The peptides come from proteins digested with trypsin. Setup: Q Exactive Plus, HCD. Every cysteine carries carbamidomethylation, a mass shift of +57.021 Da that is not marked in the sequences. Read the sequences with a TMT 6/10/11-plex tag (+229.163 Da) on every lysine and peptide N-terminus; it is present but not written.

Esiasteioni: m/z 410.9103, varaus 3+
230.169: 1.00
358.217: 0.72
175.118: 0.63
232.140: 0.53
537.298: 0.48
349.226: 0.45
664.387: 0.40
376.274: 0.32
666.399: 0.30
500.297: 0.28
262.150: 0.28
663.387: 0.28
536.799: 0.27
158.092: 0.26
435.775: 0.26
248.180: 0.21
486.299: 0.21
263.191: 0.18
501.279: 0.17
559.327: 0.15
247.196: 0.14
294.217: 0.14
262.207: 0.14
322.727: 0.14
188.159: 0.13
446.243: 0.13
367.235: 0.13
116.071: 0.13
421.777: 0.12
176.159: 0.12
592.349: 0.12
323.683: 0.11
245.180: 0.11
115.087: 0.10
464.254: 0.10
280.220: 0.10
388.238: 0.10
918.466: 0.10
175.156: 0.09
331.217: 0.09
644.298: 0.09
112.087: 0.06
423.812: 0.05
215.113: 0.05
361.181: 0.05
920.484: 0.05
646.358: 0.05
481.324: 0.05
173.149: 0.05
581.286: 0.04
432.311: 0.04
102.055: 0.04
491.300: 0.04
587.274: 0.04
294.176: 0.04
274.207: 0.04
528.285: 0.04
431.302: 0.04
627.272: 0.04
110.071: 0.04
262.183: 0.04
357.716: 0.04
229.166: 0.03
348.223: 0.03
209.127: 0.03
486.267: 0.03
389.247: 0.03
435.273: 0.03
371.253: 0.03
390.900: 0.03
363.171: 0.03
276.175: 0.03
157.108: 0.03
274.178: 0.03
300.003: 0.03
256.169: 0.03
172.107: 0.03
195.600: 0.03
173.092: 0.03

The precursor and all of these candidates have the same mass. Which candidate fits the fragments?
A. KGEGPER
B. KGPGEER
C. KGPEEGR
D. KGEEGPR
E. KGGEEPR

C. b and y ions matched to peaks: 5 for A, 6 for B, 10 for C, 5 for D and 5 for E.

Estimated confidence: 98%
Marked peaks:
- 230.169: cleaved tag
- 175.118: y1
- 232.140: y2
- 500.297: b5++
- 158.092: y1-NH3
- 435.775: b4++
- 294.217: b1++
- 322.727: b2++
- 644.298: y6
- 112.087: immonium R-NH3
- 215.113: y2-NH3
- 361.181: y3
- 102.055: immonium E
- 587.274: y5
- 627.272: y6-NH3
- 371.253: b3++
- 157.108: y1-H2O